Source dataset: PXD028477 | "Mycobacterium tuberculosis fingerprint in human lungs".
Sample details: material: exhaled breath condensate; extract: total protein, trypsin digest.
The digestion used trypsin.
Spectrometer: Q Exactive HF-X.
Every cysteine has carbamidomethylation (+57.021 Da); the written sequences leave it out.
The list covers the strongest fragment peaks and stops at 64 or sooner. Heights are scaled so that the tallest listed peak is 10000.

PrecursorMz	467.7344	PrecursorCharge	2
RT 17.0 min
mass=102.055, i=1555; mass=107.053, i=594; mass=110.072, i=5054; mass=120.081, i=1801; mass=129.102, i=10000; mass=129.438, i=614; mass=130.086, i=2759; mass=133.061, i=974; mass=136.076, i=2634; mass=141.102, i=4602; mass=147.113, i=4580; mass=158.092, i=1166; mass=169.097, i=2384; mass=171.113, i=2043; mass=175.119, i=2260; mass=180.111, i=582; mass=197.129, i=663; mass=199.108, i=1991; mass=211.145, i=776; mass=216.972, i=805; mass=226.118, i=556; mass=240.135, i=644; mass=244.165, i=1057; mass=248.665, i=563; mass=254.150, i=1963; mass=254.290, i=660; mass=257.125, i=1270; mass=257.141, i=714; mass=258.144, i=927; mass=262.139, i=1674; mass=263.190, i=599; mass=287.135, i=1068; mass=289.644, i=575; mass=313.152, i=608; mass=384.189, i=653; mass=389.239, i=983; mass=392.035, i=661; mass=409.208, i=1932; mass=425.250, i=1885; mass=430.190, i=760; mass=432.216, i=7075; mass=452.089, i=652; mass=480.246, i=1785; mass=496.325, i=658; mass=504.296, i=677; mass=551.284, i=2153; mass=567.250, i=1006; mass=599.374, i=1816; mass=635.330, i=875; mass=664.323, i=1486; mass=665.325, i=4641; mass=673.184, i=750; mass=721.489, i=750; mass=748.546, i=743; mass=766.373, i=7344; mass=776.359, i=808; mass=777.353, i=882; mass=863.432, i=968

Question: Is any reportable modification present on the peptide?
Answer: No, none.

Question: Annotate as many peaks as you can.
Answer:
ion	m/z
imm(F)	120.081
y(1)-H2O	129.102
y(1)-NH3	130.086
a(2)	141.102
y(1)	147.113
b(2)	169.097
PT-CO internal	171.113
PT internal	199.108
NAA internal	257.125
y(2)	262.139
TNA internal	287.135
PTN internal	313.152
b(4)	384.189
y(3)	409.208
y(8)²⁺	432.216
y(4)	480.246
y(5)	551.284
y(6)	665.325
y(7)	766.373
y(8)	863.432

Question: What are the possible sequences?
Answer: APTNAAFDK - high

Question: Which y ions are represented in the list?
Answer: y1, y2, y3, y4, y5, y6, y7 and y8.

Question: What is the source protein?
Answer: Cell surface glycolipoprotein MPT83 (mpt83, P9WNF3, Mycobacterium tuberculosis), residues 126 to 134.